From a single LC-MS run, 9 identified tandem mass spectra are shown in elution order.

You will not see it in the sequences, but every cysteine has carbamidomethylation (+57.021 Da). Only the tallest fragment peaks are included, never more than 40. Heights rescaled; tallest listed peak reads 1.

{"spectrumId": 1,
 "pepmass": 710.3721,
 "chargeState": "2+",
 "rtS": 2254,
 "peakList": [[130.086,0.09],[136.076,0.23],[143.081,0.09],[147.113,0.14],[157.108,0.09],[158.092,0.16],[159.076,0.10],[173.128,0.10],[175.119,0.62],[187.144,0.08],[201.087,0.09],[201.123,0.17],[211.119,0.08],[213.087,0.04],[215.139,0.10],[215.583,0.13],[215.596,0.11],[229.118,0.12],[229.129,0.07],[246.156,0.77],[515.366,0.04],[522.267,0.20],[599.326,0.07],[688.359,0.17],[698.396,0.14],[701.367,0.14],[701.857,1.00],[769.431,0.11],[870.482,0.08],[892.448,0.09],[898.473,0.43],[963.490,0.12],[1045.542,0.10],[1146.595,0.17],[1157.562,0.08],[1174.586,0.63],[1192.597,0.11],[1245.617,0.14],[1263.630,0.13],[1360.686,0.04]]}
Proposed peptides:
- RATQAAVAEFEAR (near certain)
Stretches of unproven order: T3-Q4
Annotation:
175.119 y1
246.156 y2
522.267 y4
892.448 y8
963.490 y9
1192.597 y11
1263.630 y12
599.326 b6
698.396 b7
769.431 b8
898.473 b9
1045.542 b10
1174.586 b11
1245.617 b12
157.108 y1-18
158.092 y1-17
229.129 y2-17
211.119 b2-17
1157.562 b11-17
870.482 a9
1146.595 a11
701.367 precursor-18^2+
701.857 precursor-17^2+
143.081 int AA
201.087 int AE

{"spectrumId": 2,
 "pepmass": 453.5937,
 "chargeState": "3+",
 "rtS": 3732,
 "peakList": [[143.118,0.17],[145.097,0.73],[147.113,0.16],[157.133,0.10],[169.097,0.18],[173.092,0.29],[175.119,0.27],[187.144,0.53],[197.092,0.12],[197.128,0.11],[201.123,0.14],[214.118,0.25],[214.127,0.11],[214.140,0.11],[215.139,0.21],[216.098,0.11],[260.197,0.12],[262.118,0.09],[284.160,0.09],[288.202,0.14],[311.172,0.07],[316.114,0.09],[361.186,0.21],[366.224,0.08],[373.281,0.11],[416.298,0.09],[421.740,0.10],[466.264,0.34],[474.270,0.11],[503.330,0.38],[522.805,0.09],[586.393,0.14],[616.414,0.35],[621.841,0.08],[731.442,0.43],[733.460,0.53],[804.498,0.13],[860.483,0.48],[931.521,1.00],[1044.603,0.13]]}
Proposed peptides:
- VNTLAEDLSKLR (near certain)
Stretches of unproven order: V1-N2
Annotation:
175.119 y1
288.202 y2
416.298 y3
503.330 y4
616.414 y5
731.442 y6
366.224 y6^2+
860.483 y7
931.521 y8
466.264 y8^2+
1044.603 y9
522.805 y9^2+
214.118 b2
421.740 y7-18^2+
621.841 y11-17^2+
197.092 b2-17
187.144 int TL-28
197.128 int TL-18
201.123 int LS
215.139 int TL
216.098 int NT
316.114 int AED

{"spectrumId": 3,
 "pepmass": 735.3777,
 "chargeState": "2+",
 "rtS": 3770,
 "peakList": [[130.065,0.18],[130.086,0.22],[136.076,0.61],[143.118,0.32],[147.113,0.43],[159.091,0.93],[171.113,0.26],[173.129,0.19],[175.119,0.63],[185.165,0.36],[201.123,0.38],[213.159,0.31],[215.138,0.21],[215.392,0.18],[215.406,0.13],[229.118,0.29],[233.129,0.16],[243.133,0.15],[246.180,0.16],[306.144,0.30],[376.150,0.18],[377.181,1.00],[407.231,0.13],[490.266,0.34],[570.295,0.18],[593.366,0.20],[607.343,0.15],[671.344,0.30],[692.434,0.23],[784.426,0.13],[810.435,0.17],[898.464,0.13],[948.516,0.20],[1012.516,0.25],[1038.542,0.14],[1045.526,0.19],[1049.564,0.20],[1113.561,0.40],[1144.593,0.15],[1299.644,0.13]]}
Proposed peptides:
- VAWTNNLTYM[+15.9949]IK (near certain)
Stretches of unproven order: V1-A2, M10-I11
Annotation:
147.113 y1
407.231 y3
570.295 y4
671.344 y5
784.426 y6
898.464 y7
1012.516 y8
1113.561 y9
1299.644 y10
171.113 b2
130.086 y1-17
607.343 y5-64
948.516 y8-64
1049.564 y9-64
143.118 a2
215.138 int LT
136.076 immonium Y
159.091 immonium W

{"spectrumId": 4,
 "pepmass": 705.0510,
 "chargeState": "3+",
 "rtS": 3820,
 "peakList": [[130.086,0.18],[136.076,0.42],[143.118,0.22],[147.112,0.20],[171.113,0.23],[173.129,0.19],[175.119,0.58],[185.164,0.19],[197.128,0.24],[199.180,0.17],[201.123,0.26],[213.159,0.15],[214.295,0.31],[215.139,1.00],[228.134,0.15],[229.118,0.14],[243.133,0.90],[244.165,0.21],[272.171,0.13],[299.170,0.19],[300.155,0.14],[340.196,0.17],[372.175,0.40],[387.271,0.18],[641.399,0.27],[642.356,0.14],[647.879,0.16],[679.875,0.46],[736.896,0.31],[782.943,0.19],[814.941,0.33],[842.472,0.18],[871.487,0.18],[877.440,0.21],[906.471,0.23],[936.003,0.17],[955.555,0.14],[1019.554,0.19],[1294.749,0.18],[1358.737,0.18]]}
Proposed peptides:
- LEEIGVNPGGKLTVGM[+15.9949]DLVR (very likely)
Stretches of unproven order: L1-E2, G5-V6, P8-K11, T13-D17, L18-V19
Annotation:
175.119 y1
387.271 y3
906.471 y8
1019.554 y9
1358.737 y13
679.875 y13^2+
736.896 y14^2+
814.941 y16^2+
871.487 y17^2+
936.003 y18^2+
243.133 b2
372.175 b3
642.356 y6-64
842.472 y8-64
955.555 y9-64
1294.749 y13-64
647.879 y13-64^2+
782.943 y16-64^2+
215.139 a2
143.118 int IG-28
171.113 int IG
173.129 int TV-28
185.164 int LV-28
201.123 int TV
213.159 int LV
229.118 int DL
300.155 int EIG
340.196 int PGGK

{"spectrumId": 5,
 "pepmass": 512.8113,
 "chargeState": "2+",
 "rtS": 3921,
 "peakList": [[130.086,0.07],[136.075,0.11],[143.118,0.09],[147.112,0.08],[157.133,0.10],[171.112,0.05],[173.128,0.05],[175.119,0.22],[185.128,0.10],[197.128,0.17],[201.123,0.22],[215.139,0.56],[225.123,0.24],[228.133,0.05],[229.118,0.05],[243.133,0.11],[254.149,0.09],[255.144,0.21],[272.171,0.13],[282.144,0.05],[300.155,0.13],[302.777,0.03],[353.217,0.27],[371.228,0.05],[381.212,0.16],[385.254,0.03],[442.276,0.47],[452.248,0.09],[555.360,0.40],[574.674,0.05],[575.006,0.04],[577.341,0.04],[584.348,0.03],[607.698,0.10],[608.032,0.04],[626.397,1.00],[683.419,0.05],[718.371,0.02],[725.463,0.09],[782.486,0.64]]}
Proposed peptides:
- ELGVALGLPR (near certain)
Stretches of unproven order: E1-L2
Annotation:
175.119 y1
272.171 y2
385.254 y3
442.276 y4
555.360 y5
626.397 y6
725.463 y7
782.486 y8
243.133 b2
300.155 b3
255.144 y2-17
225.123 b2-18
282.144 b3-18
381.212 b4-18
452.248 b5-18
215.139 a2
143.118 int LG-28
157.133 int AL-28
171.112 int LG
185.128 int AL
228.133 int GVA

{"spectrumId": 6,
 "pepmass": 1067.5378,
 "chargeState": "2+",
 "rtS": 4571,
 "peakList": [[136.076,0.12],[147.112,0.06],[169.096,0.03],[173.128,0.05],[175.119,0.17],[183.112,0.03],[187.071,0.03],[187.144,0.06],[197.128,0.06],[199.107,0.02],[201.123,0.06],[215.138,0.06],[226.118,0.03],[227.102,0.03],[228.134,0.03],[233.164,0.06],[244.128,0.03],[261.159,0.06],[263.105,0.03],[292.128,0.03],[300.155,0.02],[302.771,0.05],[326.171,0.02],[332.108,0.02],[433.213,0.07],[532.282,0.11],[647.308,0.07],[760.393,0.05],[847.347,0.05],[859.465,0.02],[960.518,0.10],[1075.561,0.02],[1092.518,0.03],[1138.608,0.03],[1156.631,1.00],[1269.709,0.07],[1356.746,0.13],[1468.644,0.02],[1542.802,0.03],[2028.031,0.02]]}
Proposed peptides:
- IFTDDGESIPVTVIDVSGNR (near certain)
Stretches of unproven order: I1-F2, T3-D5, G6-E7, P10-V11, S17-N19
Annotation:
175.119 y1
433.213 y4
532.282 y5
647.308 y6
760.393 y7
859.465 y8
960.518 y9
1156.631 y11
1269.709 y12
1356.746 y13
1542.802 y15
261.159 b2
1138.608 y11-18
847.347 b8-18
233.164 a2
173.128 int SI-28
183.112 int SI-18
187.071 int GE
197.128 int PV
201.123 int SI
226.118 int VSG-18
244.128 int VSG
332.108 int TDD

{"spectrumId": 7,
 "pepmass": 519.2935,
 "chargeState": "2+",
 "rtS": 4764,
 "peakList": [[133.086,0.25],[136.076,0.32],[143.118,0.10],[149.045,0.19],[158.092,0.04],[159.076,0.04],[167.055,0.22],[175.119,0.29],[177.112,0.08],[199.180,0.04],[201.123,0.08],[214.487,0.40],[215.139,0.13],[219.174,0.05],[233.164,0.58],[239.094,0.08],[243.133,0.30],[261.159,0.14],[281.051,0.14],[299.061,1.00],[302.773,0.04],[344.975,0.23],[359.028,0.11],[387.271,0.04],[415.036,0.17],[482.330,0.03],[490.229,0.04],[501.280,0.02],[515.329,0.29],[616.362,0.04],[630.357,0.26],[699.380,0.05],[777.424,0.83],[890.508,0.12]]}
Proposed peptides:
- FLFDQVLR (near certain)
Stretches of unproven order: V6-L7
Annotation:
175.119 y1
387.271 y3
515.329 y4
630.357 y5
777.424 y6
890.508 y7
261.159 b2
158.092 y1-17
233.164 a2
490.229 int FDQV

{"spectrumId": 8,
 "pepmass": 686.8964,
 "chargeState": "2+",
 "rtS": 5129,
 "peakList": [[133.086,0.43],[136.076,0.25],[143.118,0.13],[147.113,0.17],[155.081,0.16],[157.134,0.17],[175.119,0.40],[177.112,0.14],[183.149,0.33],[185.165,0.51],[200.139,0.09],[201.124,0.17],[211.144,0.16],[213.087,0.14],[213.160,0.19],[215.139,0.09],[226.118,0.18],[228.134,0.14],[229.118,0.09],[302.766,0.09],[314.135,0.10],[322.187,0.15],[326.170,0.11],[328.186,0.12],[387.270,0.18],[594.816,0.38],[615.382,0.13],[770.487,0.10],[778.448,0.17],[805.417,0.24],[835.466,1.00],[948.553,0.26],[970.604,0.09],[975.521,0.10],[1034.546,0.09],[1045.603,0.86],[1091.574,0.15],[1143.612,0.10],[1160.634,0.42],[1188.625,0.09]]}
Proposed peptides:
- IVDPIGYIDIVR (near certain)
Stretches of unproven order: I1-V2, I8-D9, I10-V11
Annotation:
175.119 y1
387.270 y3
615.382 y5
778.448 y6
835.466 y7
948.553 y8
1045.603 y9
1160.634 y10
213.160 b2
328.186 b3
1143.612 y10-17
185.165 a2
183.149 int PI-28
201.124 int ID-28
211.144 int PI
213.087 int DP
229.118 int ID
326.170 int DPI
136.076 immonium Y

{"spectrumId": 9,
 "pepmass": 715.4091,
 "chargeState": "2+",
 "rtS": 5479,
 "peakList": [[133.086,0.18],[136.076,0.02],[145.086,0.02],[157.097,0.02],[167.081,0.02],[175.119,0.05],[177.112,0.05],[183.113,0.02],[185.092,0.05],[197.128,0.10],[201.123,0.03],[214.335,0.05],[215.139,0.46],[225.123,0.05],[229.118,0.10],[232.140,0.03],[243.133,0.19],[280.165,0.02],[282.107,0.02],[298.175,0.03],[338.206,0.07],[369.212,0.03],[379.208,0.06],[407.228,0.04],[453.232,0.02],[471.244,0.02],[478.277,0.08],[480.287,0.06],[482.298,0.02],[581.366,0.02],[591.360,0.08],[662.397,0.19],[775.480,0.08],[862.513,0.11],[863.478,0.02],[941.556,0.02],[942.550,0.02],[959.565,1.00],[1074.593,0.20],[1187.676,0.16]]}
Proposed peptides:
- EILDPSIALVFGR (near certain)
Stretches of unproven order: E1-I2
Annotation:
175.119 y1
232.140 y2
379.208 y3
478.277 y4
591.360 y5
662.397 y6
775.480 y7
862.513 y8
959.565 y9
480.287 y9^2+
1074.593 y10
1187.676 y11
243.133 b2
471.244 b4
941.556 y9-18
225.123 b2-18
338.206 b3-18
453.232 b4-18
215.139 a2
157.097 int PS-28
167.081 int PS-18
183.113 int SI-18
185.092 int PS
201.123 int SI
229.118 int LD
280.165 int PSI-18
298.175 int PSI
369.212 int PSIA
482.298 int PSIAL
581.366 int PSIALV

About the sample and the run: The enzyme used for digestion was trypsin. Spectrometer: Q Exactive.